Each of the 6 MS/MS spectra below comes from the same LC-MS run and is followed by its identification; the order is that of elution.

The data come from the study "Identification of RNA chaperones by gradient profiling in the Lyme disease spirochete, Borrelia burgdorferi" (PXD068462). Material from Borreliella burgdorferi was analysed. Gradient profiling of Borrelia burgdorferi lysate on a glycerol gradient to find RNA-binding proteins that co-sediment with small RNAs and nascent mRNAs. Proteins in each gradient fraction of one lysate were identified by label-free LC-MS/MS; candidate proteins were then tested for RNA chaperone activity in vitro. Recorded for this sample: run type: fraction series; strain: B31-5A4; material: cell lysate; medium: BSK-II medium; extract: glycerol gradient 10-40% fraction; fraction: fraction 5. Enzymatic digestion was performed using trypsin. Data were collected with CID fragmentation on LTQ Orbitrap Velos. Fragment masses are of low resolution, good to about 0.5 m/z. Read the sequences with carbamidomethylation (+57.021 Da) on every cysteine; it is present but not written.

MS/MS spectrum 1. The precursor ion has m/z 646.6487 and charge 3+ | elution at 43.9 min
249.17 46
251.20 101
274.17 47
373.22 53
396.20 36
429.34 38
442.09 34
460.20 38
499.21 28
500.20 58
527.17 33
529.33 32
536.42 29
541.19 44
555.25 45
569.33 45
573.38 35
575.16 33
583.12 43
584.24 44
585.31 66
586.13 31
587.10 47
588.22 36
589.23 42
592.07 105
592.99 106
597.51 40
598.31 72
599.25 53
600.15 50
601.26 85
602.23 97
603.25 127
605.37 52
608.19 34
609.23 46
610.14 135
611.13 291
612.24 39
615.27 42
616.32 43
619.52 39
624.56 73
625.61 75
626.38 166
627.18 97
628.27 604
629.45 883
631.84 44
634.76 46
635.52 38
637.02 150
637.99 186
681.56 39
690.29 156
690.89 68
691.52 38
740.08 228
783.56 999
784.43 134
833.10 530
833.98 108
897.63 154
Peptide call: SGEVSVELNDTDSSAATKK
Chance of being right: 0.90
Other possibilities: none in contention
Peak assignments:
249.17 46 n/a
251.20 101 n/a
274.17 47 b3
373.22 53 b4
396.20 36 n/a
429.34 38 n/a
442.09 34 n/a
460.20 38 b5
499.21 28 n/a
500.20 58 n/a
527.17 33 n/a
529.33 32 n/a
536.42 29 n/a
541.19 44 n/a
555.25 45 n/a
569.33 45 y11 2+
573.38 35 n/a
575.16 33 n/a
583.12 43 n/a
584.24 44 n/a
585.31 66 n/a
586.13 31 n/a
587.10 47 n/a
588.22 36 n/a
589.23 42 n/a
592.07 105 n/a
592.99 106 n/a
597.51 40 n/a
598.31 72 n/a
599.25 53 n/a
600.15 50 n/a
601.26 85 n/a
602.23 97 n/a
603.25 127 n/a
605.37 52 y6
608.19 34 n/a
609.23 46 n/a
610.14 135 n/a
611.13 291 n/a
612.24 39 n/a
615.27 42 n/a
616.32 43 n/a
619.52 39 n/a
624.56 73 n/a
625.61 75 n/a
626.38 166 n/a
627.18 97 n/a
628.27 604 n/a
629.45 883 n/a
631.84 44 n/a
634.76 46 n/a
635.52 38 n/a
637.02 150 n/a
637.99 186 n/a
681.56 39 n/a
690.29 156 y13 2+
690.89 68 n/a
691.52 38 n/a
740.08 228 y14 2+
783.56 999 y15 2+
784.43 134 n/a
833.10 530 y16 2+
833.98 108 n/a
897.63 154 y17 2+

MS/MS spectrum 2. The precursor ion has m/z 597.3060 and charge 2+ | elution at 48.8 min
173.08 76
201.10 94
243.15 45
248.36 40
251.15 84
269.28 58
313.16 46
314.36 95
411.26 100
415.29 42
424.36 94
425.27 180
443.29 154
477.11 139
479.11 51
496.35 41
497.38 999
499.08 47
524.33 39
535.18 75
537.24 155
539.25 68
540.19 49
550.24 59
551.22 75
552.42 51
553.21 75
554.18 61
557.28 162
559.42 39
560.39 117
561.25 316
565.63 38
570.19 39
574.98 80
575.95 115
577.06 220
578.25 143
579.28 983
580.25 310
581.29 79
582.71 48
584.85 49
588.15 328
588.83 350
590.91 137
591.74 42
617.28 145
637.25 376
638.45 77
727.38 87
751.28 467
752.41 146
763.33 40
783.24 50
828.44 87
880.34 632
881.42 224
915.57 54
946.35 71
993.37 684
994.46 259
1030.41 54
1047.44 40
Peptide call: SLIENPEYTK
Chance of being right: 0.99
Other possibilities: none in contention
Peak assignments:
173.08 76 a2
201.10 94 b2
243.15 45 n/a
248.36 40 n/a
251.15 84 n/a
269.28 58 n/a
313.16 46 n/a
314.36 95 n/a
411.26 100 y3
415.29 42 a4
424.36 94 n/a
425.27 180 b4-H2O
443.29 154 b4
477.11 139 n/a
479.11 51 n/a
496.35 41 n/a
497.38 999 y8 2+
499.08 47 n/a
524.33 39 n/a
535.18 75 n/a
537.24 155 n/a
539.25 68 b5-H2O
540.19 49 n/a
550.24 59 n/a
551.22 75 n/a
552.42 51 n/a
553.21 75 n/a
554.18 61 n/a
557.28 162 b5
559.42 39 n/a
560.39 117 n/a
561.25 316 n/a
565.63 38 n/a
570.19 39 n/a
574.98 80 n/a
575.95 115 n/a
577.06 220 n/a
578.25 143 n/a
579.28 983 n/a
580.25 310 n/a
581.29 79 n/a
582.71 48 n/a
584.85 49 n/a
588.15 328 prec-H2O 2+
588.83 350 n/a
590.91 137 n/a
591.74 42 n/a
617.28 145 n/a
637.25 376 y5
638.45 77 y5 isotope
727.38 87 n/a
751.28 467 y6
752.41 146 y6 isotope
763.33 40 n/a
783.24 50 b7
828.44 87 n/a
880.34 632 y7
881.42 224 y7 isotope
915.57 54 n/a
946.35 71 b8
993.37 684 y8
994.46 259 y8 isotope
1030.41 54 b9-NH3
1047.44 40 b9

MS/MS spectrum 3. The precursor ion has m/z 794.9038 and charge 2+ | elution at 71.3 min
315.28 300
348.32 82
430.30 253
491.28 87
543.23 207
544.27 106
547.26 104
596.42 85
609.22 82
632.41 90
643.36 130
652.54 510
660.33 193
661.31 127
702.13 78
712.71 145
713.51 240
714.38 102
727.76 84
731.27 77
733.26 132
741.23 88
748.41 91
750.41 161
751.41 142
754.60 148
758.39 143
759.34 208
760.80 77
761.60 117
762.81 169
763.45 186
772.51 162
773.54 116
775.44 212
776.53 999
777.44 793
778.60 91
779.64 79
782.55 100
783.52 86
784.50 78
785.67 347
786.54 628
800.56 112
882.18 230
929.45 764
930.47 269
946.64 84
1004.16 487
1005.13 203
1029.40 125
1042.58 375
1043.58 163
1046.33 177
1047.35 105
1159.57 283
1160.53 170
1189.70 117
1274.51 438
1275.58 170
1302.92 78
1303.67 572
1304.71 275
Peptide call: WVNM[Oxidation]IESGIIDPAK
Chance of being right: 0.99
Other possibilities: none in contention
Peak assignments:
315.28 300 y3
348.32 82 n/a
430.30 253 y4
491.28 87 n/a
543.23 207 y5
544.27 106 n/a
547.26 104 b4
596.42 85 n/a
609.22 82 n/a
632.41 90 a5
643.36 130 b5-NH3
652.54 510 y12 2+
660.33 193 b5
661.31 127 n/a
702.13 78 y13 2+
712.71 145 n/a
713.51 240 y7
714.38 102 y7 isotope
727.76 84 n/a
731.27 77 n/a
733.26 132 n/a
741.23 88 n/a
748.41 91 n/a
750.41 161 n/a
751.41 142 n/a
754.60 148 n/a
758.39 143 n/a
759.34 208 n/a
760.80 77 n/a
761.60 117 n/a
762.81 169 n/a
763.45 186 n/a
772.51 162 b6-NH3
773.54 116 n/a
775.44 212 n/a
776.53 999 n/a
777.44 793 n/a
778.60 91 n/a
779.64 79 n/a
782.55 100 n/a
783.52 86 n/a
784.50 78 n/a
785.67 347 prec-H2O 2+
786.54 628 n/a
800.56 112 y8
882.18 230 n/a
929.45 764 y9
930.47 269 y9 isotope
946.64 84 n/a
1004.16 487 n/a
1005.13 203 n/a
1029.40 125 b9-NH3
1042.58 375 y10
1043.58 163 y10 isotope
1046.33 177 b9
1047.35 105 b9 isotope
1159.57 283 b10
1160.53 170 b10 isotope
1189.70 117 y11
1274.51 438 b11
1275.58 170 b11 isotope
1302.92 78 n/a
1303.67 572 y12
1304.71 275 y12 isotope

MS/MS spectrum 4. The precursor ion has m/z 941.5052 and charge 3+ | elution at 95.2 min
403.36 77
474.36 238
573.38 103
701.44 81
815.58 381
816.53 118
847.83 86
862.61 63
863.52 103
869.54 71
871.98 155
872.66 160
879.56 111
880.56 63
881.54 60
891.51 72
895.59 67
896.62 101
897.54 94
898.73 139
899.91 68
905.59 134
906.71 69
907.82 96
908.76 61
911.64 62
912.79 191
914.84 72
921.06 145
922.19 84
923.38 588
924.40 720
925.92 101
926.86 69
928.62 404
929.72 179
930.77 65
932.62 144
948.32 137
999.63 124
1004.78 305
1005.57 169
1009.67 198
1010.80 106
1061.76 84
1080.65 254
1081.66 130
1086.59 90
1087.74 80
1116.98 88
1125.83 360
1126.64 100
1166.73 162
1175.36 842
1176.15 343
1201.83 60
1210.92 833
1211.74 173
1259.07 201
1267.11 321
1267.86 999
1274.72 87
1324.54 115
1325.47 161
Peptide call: AIENIKNIIAPELEGMSALNQVAIDR
Chance of being right: 0.99
Other possibilities: none in contention
Peak assignments:
403.36 77 y3
474.36 238 y4
573.38 103 y5
701.44 81 y6
815.58 381 y7
816.53 118 y7 isotope
847.83 86 n/a
862.61 63 n/a
863.52 103 n/a
869.54 71 n/a
871.98 155 y16 2+
872.66 160 n/a
879.56 111 b8-NH3
880.56 63 b8-NH3 isotope
881.54 60 n/a
891.51 72 n/a
895.59 67 n/a
896.62 101 b8
897.54 94 n/a
898.73 139 y17-H2O 2+
899.91 68 n/a
905.59 134 n/a
906.71 69 n/a
907.82 96 y17 2+
908.76 61 n/a
911.64 62 y8-NH3
912.79 191 b17 2+
914.84 72 n/a
921.06 145 n/a
922.19 84 n/a
923.38 588 n/a
924.40 720 n/a
925.92 101 n/a
926.86 69 n/a
928.62 404 y8
929.72 179 y8 isotope
930.77 65 n/a
932.62 144 n/a
948.32 137 b18 2+
999.63 124 y9
1004.78 305 b19 2+
1005.57 169 n/a
1009.67 198 b9
1010.80 106 b9 isotope
1061.76 84 b20 2+
1080.65 254 b10
1081.66 130 b10 isotope
1086.59 90 y10
1087.74 80 n/a
1116.98 88 n/a
1125.83 360 b21 2+
1126.64 100 n/a
1166.73 162 n/a
1175.36 842 b22 2+
1176.15 343 n/a
1201.83 60 b23-H2O 2+
1210.92 833 b23 2+
1211.74 173 n/a
1259.07 201 n/a
1267.11 321 b24 2+
1267.86 999 n/a
1274.72 87 y12
1324.54 115 n/a
1325.47 161 n/a

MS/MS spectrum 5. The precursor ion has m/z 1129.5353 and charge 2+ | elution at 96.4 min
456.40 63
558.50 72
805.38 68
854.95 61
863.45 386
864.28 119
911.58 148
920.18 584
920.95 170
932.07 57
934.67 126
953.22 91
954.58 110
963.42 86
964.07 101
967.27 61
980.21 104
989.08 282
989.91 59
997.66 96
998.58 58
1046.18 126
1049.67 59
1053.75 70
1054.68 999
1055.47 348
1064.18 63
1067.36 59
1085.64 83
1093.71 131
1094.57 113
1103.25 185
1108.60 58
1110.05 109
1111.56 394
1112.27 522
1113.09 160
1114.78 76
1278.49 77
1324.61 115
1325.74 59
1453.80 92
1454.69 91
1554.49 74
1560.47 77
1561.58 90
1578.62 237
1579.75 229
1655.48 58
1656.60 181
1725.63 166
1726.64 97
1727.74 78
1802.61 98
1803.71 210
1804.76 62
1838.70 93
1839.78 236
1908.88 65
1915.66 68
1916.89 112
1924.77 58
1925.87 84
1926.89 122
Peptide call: QTLIFTTEDDNNWFLSSIN
Chance of being right: 0.99
Other possibilities: none in contention
Peak assignments:
456.40 63 b4
558.50 72 n/a
805.38 68 b7
854.95 61 n/a
863.45 386 n/a
864.28 119 n/a
911.58 148 n/a
920.18 584 n/a
920.95 170 n/a
932.07 57 n/a
934.67 126 b8
953.22 91 n/a
954.58 110 n/a
963.42 86 y8-NH3
964.07 101 n/a
967.27 61 n/a
980.21 104 y8
989.08 282 n/a
989.91 59 n/a
997.66 96 n/a
998.58 58 n/a
1046.18 126 n/a
1049.67 59 b9
1053.75 70 n/a
1054.68 999 n/a
1055.47 348 n/a
1064.18 63 n/a
1067.36 59 n/a
1085.64 83 n/a
1093.71 131 n/a
1094.57 113 n/a
1103.25 185 n/a
1108.60 58 n/a
1110.05 109 n/a
1111.56 394 n/a
1112.27 522 n/a
1113.09 160 n/a
1114.78 76 n/a
1278.49 77 b11
1324.61 115 y11
1325.74 59 y11 isotope
1453.80 92 y12
1454.69 91 y12 isotope
1554.49 74 n/a
1560.47 77 n/a
1561.58 90 b13-NH3
1578.62 237 b13
1579.75 229 b13 isotope
1655.48 58 n/a
1656.60 181 n/a
1725.63 166 b14
1726.64 97 b14 isotope
1727.74 78 n/a
1802.61 98 y15
1803.71 210 n/a
1804.76 62 n/a
1838.70 93 b15
1839.78 236 n/a
1908.88 65 b16-NH3
1915.66 68 n/a
1916.89 112 n/a
1924.77 58 n/a
1925.87 84 b16
1926.89 122 b16 isotope

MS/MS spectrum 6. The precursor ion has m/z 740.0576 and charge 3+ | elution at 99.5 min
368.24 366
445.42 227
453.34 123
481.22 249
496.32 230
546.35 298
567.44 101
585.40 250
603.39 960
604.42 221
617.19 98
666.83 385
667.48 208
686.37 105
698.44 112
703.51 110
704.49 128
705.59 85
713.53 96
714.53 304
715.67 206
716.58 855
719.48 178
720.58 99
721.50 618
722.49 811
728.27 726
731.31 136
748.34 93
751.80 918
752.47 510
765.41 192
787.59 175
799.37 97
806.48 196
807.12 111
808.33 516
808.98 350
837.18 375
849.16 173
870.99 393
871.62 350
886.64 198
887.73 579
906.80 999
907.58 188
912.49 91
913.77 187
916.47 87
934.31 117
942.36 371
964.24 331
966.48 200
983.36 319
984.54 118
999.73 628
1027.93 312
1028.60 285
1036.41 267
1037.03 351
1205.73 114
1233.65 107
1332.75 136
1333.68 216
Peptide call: SGETEDTTIADLVVALGTGQIK
Chance of being right: 0.90
Other possibilities: none in contention
Peak assignments:
368.24 366 n/a
445.42 227 y4
453.34 123 n/a
481.22 249 n/a
496.32 230 n/a
546.35 298 y5
567.44 101 n/a
585.40 250 y6-H2O
603.39 960 y6
604.42 221 y6 isotope
617.19 98 b12 2+
666.83 385 b13 2+
667.48 208 n/a
686.37 105 n/a
698.44 112 y7-H2O
703.51 110 n/a
704.49 128 n/a
705.59 85 n/a
713.53 96 n/a
714.53 304 n/a
715.67 206 n/a
716.58 855 y7 or b14 2+
719.48 178 n/a
720.58 99 n/a
721.50 618 n/a
722.49 811 n/a
728.27 726 n/a
731.31 136 n/a
748.34 93 n/a
751.80 918 b15 2+
752.47 510 n/a
765.41 192 n/a
787.59 175 y8
799.37 97 n/a
806.48 196 n/a
807.12 111 n/a
808.33 516 b16 2+
808.98 350 n/a
837.18 375 b17 2+
849.16 173 n/a
870.99 393 n/a
871.62 350 n/a
886.64 198 y9
887.73 579 b18 2+
906.80 999 n/a
907.58 188 n/a
912.49 91 n/a
913.77 187 n/a
916.47 87 n/a
934.31 117 b9
942.36 371 n/a
964.24 331 n/a
966.48 200 n/a
983.36 319 n/a
984.54 118 n/a
999.73 628 n/a
1027.93 312 n/a
1028.60 285 n/a
1036.41 267 b21 2+
1037.03 351 n/a
1205.73 114 n/a
1233.65 107 b12
1332.75 136 b13
1333.68 216 n/a